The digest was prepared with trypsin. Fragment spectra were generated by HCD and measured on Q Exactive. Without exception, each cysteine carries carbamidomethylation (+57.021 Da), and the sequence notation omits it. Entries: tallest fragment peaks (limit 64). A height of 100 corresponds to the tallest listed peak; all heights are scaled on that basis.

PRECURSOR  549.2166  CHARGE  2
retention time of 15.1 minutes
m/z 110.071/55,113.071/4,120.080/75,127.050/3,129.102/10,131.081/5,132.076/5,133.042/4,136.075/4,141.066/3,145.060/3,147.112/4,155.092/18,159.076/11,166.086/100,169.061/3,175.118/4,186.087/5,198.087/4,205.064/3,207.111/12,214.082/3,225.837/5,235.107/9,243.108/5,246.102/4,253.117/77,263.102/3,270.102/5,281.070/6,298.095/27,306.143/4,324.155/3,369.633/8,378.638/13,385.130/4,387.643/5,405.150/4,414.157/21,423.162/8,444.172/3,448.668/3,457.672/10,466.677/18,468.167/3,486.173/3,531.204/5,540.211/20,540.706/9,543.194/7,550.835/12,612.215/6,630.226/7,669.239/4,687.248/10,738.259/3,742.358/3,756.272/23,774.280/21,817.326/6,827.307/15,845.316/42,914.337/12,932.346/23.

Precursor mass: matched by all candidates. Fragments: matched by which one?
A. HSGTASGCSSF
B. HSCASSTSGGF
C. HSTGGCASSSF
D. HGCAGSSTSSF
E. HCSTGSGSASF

It is E, HCSTGSGSASF.

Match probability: 99%
Fragment matches: 166.086 -> y1 | 253.117 -> y2 | 120.080 -> immonium F | 110.071 -> immonium H | 845.316 -> b9 | 298.095 -> b2 | 932.346 -> b10 | 756.272 -> b8-H2O | 774.280 -> b8 | 414.157 -> b9-H2O^2 | 540.211 -> parent-H2O^2 | 466.677 -> b10^2 | 827.307 -> b9-H2O | 378.638 -> b8-H2O^2 | 914.337 -> b10-H2O | 159.076 -> internal TG | 687.248 -> b7 | 457.672 -> b10-H2O^2 | 540.706 -> parent-NH3^2 | 235.107 -> y2-H2O | 423.162 -> b9^2 | 630.226 -> b6 | 543.194 -> b5 | 612.215 -> b6-H2O | 817.326 -> a9 | 270.102 -> a2 | 387.643 -> b8^2 | 131.081 -> internal TG-CO | 669.239 -> b7-H2O | 385.130 -> b3 | 306.143 -> y3-H2O | 133.042 -> immonium C(cam) | 468.167 -> b4-H2O | 324.155 -> y3 | 141.066 -> internal TG-H2O | 486.173 -> b4 | 127.050 -> internal GS-H2O | 145.060 -> internal GS